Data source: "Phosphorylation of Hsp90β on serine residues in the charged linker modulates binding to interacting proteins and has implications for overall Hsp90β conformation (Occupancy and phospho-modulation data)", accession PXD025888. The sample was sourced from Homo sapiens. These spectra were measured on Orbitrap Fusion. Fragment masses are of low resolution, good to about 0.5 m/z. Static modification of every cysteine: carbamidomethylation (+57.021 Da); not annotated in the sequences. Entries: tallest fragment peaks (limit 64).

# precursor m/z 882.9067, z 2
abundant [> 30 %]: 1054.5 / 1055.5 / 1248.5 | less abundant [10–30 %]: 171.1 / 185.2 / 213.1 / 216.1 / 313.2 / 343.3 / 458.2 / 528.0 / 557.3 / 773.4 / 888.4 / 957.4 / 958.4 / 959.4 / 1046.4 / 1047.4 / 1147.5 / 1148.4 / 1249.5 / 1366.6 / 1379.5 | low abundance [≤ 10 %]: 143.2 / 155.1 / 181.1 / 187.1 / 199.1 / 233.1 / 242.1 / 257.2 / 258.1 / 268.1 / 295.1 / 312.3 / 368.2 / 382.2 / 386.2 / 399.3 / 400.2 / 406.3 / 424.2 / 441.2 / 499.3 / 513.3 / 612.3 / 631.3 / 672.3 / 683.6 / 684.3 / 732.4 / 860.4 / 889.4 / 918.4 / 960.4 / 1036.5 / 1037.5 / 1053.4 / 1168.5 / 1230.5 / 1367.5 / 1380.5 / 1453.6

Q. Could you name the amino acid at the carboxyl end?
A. It is lysine (K).

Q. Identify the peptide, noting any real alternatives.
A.
1) GLSQMTTSADTDVDTSK(+8.01) (99%)

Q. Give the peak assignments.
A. 155.1 is y1, 242.1 is y2, 343.3 is y3, 458.2 is y4, 557.3 is y5, 672.3 is y6, 773.4 is y7, 888.4 is y8, 959.4 is y9, 1046.4 is y10, 1147.5 is y11, 1248.5 is y12, 1379.5 is y13, 171.1 is b2, 258.1 is b3, 386.2 is b4, 441.2 is y4-NH3, 1230.5 is y12-H2O, 368.2 is b4-H2O, 499.3 is b5-H2O, 860.4 is b9-NH3, 143.2 is a2, 889.4 is y8 isotope, 960.4 is y9 isotope, 1047.4 is y10 isotope, 1148.4 is y11 isotope, 1249.5 is y12 isotope, 1380.5 is y13 isotope

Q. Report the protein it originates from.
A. Beta-adducin (ADD2, P35612), residues 665 to 681.